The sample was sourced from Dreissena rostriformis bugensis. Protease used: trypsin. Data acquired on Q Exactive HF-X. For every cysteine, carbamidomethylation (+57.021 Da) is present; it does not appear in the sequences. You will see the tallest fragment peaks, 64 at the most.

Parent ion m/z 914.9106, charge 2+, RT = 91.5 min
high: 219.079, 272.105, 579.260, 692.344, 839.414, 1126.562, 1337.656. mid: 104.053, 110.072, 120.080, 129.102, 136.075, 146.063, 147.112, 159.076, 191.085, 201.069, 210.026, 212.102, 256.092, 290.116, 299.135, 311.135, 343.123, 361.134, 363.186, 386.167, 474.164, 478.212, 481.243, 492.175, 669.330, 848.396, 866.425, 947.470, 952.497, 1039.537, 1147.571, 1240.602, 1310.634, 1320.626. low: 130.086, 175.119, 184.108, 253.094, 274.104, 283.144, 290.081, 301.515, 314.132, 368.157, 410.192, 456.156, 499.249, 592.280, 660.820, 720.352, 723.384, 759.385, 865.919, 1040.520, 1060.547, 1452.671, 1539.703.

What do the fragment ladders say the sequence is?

The precursor's neutral mass is 1827.807 Da, given m/z 914.9106 and charge 2+.

We read the y series from the C-terminus, starting from water plus a proton (19.018):
y1 147.112: +128.094 = K
y3 363.186: +216.074 = a gap (could be D + T, or E + S, in either order)
y4 478.212: +115.026 = D
y5 579.260: +101.048 = T
y6 692.344: +113.084 = L/I
y7 839.414: +147.070 = F
y8 952.497: +113.083 = L/I
y9 1039.537: +87.040 = S
y10 1126.562: +87.025 = S
y11 1240.602: +114.040 = N
y12 1337.656: +97.054 = P
y13 1452.671: +115.015 = D
y14 1539.703: +87.032 = S
What remains between the final y ion and the whole peptide (MH+)? 289.11 = an unresolved gap

For the b series, read from the N-terminus and start from a proton (1.007):
b2 219.079: +218.072 = a gap (could be A + M(+15.99), or M + S, in either order)
b3 290.116: +71.037 = A
b5 492.175: +202.059 = a gap (could be A + M, or D + S, in either order)

So far the sequence reads <gap 218.072>ASDPNSSLFLTD<gap 216.074>K, with masses in place of the unread parts. I and L are not distinguished.

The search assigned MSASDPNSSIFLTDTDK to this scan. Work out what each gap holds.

218.072: MS, 218.073 by calculation
216.074: TD, 216.075 by calculation
Its calculated mass is 1827.820 Da, and the precursor gives 1827.807.

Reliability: good
Marked peaks: 1337.656 [y12] | 839.414 [y7] | 272.105 [b3-H2O] | 579.260 [y5] | 219.079 [b2] | 1126.562 [y10] | 692.344 [y6] | 201.069 [b2-H2O] | 474.164 [b5-H2O] | 1039.537 [y9] | 361.134 [int SASD] | 290.116 [b3] | 478.212 [y4] | 191.085 [a2] | 104.053 [immonium M] | 129.102 [y1-H2O] | 952.497 [y8] | 159.076 [int SA] | 669.330 [y12^2] | 363.186 [y3] | 492.175 [b5] | 147.112 [y1] | 299.135 [int PNS] | 212.102 [int PN] | 120.080 [immonium F] | 1240.602 [y11] | 1320.626 [y12-NH3] | 256.092 [int ASD-H2O] | 386.167 [int PNSS] | 499.249 [int PNSSI] | 130.086 [y1-NH3] | 1539.703 [y14] | 660.820 [y12-NH3^2] | 274.104 [int ASD] | 1452.671 [y13] | 184.108 [int PN-CO]